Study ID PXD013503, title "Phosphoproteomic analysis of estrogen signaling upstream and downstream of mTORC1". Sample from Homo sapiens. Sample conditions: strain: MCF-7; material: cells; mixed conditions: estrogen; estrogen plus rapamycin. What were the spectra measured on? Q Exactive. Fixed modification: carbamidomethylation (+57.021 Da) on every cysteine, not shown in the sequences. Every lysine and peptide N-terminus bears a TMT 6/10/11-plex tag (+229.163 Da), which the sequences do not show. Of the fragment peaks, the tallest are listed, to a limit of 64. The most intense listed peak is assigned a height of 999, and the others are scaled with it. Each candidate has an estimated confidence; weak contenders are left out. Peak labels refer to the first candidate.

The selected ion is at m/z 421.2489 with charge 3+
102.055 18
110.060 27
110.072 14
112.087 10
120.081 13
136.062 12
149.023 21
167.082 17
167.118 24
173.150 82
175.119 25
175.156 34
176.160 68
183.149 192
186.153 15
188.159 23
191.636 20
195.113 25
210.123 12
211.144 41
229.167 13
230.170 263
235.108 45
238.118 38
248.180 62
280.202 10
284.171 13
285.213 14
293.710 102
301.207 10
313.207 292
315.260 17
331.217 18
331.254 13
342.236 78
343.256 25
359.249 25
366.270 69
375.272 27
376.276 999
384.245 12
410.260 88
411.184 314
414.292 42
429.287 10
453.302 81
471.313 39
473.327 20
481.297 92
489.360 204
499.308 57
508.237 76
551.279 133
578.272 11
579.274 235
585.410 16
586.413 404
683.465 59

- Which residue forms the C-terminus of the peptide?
  K, that is, lysine.

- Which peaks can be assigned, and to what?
  m/z 376.276: y1
m/z 586.413: y3
m/z 411.184: b1
m/z 230.170: tag ion
m/z 579.274: b3
m/z 489.360: y2
m/z 183.149: PI-CO internal
m/z 551.279: a3
m/z 293.710: y3(2+)
m/z 481.297: b3-H3PO4
m/z 410.260: b2-H3PO4
m/z 342.236: y4(2+)
m/z 508.237: b2
m/z 683.465: y4
m/z 211.144: PI internal
m/z 359.249: y1-NH3
m/z 195.113: PP internal
m/z 167.118: PP-CO internal

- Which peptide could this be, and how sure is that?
  T[Phospho]PAPPIK
Est. probability: 99%

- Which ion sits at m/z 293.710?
  Assignment for m/z 293.710: y3(2+), i.e. the last 3 residues (PIK), charge 2+.

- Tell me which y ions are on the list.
  y1, y2, y3 and y4.